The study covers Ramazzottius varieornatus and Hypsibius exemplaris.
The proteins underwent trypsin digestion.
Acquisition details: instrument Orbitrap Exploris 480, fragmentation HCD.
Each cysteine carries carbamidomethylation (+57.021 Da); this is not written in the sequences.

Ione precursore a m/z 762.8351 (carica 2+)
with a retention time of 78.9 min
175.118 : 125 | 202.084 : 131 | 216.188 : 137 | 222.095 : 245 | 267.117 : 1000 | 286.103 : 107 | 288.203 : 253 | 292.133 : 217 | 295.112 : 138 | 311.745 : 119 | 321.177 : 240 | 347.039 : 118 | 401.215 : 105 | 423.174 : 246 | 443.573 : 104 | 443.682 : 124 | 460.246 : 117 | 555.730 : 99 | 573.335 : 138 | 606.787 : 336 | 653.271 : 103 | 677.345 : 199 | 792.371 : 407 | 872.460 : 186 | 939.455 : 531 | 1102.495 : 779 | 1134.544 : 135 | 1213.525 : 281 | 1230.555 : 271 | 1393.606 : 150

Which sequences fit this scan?
MYQYFDNLESSK
Estimated confidence: 99%

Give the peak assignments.
267.117 a2
1102.495 y9
939.455 y8
792.371 y7
606.787 y10-H2O++
1213.525 y10-NH3
1230.555 y10
423.174 b3
321.177 y3
677.345 y6
1393.606 y11
295.112 b2

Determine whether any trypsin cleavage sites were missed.
Missed sites: 0.